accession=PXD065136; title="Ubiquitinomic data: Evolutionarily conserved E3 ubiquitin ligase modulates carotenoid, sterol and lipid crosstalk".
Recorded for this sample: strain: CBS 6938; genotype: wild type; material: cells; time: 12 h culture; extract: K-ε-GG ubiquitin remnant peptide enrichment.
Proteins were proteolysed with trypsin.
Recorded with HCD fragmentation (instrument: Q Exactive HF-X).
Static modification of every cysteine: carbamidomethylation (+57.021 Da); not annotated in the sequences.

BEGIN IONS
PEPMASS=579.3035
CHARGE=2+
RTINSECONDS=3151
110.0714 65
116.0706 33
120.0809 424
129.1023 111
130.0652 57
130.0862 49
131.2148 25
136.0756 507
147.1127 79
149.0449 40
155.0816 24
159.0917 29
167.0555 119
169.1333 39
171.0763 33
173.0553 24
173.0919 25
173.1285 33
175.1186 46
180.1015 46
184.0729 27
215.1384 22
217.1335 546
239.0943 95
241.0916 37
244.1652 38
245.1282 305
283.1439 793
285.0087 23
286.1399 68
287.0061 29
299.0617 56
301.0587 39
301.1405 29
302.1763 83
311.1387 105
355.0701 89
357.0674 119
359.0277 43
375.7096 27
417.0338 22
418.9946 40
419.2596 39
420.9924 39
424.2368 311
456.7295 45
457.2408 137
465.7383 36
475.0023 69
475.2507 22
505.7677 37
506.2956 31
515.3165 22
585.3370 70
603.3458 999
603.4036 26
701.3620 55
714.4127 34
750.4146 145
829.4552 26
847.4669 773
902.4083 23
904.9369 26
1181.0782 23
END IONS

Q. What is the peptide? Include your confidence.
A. FYPFPSSGKK [99%]

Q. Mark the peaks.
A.
120.0809	immonium F
129.1023	y1-18
130.0862	y1-17
136.0756	immonium Y
147.1127	y1
217.1335	PF-28 internal
245.1282	PF internal
283.1439	a2
302.1763	y6(2+)
311.1387	b2
375.7096	y7(2+)
419.2596	y4
424.2368	y8(2+)
457.2408	PSSGK internal
505.7677	y9(2+)
506.2956	y5
585.3370	y6-18
603.3458	y6
750.4146	y7
829.4552	y8-18
847.4669	y8

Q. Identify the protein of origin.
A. Aspartate aminotransferase (A0A0F7SKG2), residues 122 to 131.

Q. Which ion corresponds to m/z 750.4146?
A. The signal at m/z 750.4146 is annotated y7: the last 7 residues (FPSSGKK), charge 1+.

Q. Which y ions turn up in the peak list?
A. y1, y4, y5, y6, y7, y8 and y9.